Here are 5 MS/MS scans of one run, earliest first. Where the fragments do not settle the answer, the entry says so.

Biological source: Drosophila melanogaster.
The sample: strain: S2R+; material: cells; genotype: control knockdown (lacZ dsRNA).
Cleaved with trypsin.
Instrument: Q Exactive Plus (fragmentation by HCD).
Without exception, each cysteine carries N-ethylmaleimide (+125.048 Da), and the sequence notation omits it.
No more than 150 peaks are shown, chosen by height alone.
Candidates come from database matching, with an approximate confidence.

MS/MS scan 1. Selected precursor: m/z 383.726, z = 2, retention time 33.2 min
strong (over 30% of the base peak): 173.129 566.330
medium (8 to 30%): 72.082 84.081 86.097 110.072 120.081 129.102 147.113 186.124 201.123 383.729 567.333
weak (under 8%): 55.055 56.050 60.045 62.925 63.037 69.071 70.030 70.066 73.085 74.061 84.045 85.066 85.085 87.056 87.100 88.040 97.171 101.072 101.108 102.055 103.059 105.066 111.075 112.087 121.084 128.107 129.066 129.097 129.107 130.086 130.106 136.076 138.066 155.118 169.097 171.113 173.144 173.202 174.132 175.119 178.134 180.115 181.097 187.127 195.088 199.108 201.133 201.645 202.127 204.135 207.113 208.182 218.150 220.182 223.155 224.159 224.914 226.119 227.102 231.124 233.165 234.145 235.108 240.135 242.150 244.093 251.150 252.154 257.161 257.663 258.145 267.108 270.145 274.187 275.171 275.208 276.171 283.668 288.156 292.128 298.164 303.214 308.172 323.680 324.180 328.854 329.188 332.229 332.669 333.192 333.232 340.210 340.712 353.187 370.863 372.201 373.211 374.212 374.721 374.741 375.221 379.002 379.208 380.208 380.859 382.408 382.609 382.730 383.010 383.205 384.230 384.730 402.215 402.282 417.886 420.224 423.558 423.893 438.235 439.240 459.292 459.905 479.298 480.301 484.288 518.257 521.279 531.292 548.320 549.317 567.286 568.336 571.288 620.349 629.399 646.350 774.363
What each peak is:
mz,ion
147.11,y1
275.21,y2
332.23,y3
479.30,y4
566.33,y5
283.67,y5^2+
340.21,y6^2+
201.12,b2
288.16,b3
129.10,y1-18
130.09,y1-17
548.32,y5-18
270.15,b3-18
60.05,a1
173.13,a2
374.72,precursor-18^2+
383.73,precursor^2+
186.12,int(GK)
207.11,int(SF-28)
235.11,int(SF)
292.13,int(SFG)
333.19,int(FGK)
420.22,int(SFGK)
84.08,K-17 immonium
86.10,L/I immonium
101.11,K immonium
120.08,F immonium
85.09,K-17 immonium isotope
87.10,L/I immonium isotope
121.08,F immonium isotope
130.11,y1-18 isotope
174.13,a2 isotope
187.13,int(GK) isotope
202.13,b2 isotope
333.23,y3 isotope
340.71,y6^2+ isotope
384.23,precursor^2+ isotope
384.73,precursor^2+ 2nd isotope
480.30,y4 isotope
567.33,y5 isotope
568.34,y5 2nd isotope
Peptide: SISFGKK
Estimated confidence: 98%
Mods: none
Elemental formula: C35H59N9O10

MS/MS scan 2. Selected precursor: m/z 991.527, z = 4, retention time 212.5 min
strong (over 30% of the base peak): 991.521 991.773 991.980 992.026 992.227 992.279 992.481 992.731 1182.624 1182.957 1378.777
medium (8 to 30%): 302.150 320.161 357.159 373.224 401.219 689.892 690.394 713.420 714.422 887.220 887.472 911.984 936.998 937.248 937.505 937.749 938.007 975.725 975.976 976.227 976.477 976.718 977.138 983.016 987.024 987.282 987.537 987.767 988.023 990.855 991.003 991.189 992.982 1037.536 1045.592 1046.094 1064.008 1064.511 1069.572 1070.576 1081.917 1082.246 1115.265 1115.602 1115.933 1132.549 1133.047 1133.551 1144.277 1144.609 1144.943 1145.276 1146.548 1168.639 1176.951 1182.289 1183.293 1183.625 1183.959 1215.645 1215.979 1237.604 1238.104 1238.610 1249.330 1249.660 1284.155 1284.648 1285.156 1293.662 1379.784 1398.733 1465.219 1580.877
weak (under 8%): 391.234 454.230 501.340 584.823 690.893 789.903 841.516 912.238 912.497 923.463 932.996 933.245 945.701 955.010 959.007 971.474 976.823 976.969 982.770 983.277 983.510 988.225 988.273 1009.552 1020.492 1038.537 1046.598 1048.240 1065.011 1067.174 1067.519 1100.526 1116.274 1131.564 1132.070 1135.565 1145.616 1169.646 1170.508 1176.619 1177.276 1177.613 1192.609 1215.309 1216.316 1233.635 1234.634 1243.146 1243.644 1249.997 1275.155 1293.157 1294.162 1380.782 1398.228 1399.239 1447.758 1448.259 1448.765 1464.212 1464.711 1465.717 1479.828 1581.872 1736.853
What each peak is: none
Peptide: none found

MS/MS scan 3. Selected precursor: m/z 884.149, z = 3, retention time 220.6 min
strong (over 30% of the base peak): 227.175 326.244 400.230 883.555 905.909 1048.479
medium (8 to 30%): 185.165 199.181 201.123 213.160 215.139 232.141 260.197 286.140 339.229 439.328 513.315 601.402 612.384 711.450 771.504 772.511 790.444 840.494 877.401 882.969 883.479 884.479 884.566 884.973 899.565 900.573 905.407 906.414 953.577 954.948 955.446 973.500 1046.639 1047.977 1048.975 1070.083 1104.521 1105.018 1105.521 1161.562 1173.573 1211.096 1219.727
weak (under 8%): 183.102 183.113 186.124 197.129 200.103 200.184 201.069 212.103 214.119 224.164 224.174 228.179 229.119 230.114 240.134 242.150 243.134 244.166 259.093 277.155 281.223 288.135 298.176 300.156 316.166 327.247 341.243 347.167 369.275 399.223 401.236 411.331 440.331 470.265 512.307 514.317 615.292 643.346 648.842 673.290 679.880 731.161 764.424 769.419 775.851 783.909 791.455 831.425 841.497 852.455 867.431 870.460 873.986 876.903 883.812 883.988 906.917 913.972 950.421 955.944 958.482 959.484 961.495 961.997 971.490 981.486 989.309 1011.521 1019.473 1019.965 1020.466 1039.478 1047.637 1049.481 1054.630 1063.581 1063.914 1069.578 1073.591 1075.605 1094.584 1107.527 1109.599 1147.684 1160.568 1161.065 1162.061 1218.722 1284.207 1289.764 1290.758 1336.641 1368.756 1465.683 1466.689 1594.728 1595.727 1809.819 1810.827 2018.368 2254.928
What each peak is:
mz,ion
400.23,y3
513.32,y4
612.38,y5
711.45,y6
840.49,y7
953.58,y8
1054.63,y9
769.42,b6
470.27,b8^2+
648.84,b11^2+
1069.58,b19^2+
790.44,y14-17^2+
961.50,b17-18^2+
1011.52,b18-17^2+
401.24,y3 isotope
514.32,y4 isotope
841.50,y7 isotope
962.00,b17-18^2+ isotope
1070.08,b19^2+ isotope
Peptide: QRIEEIVADLEAQTTIEVVIPQR
Estimated confidence: 90%
Mods: none
Elemental formula: C115H196N32O39

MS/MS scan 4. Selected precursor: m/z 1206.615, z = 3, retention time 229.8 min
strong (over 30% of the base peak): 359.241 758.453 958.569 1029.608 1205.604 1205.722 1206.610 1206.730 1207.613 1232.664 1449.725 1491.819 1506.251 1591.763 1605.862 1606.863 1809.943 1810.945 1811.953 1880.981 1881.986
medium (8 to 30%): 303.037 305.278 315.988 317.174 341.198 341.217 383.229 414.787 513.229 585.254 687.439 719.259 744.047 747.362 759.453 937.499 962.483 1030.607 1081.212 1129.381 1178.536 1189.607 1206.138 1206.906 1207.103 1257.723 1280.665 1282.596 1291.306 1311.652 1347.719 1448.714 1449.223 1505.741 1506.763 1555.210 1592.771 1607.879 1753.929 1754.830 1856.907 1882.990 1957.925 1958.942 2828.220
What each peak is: none
Peptide: no peptide assigned

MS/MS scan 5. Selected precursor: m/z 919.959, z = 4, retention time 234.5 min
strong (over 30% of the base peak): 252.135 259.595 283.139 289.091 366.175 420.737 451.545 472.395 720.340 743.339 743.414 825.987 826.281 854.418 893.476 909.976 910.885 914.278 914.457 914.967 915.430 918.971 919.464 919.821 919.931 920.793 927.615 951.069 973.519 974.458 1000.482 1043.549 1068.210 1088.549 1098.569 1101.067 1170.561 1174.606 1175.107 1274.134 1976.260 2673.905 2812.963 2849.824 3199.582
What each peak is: none
Peptide: no peptide assigned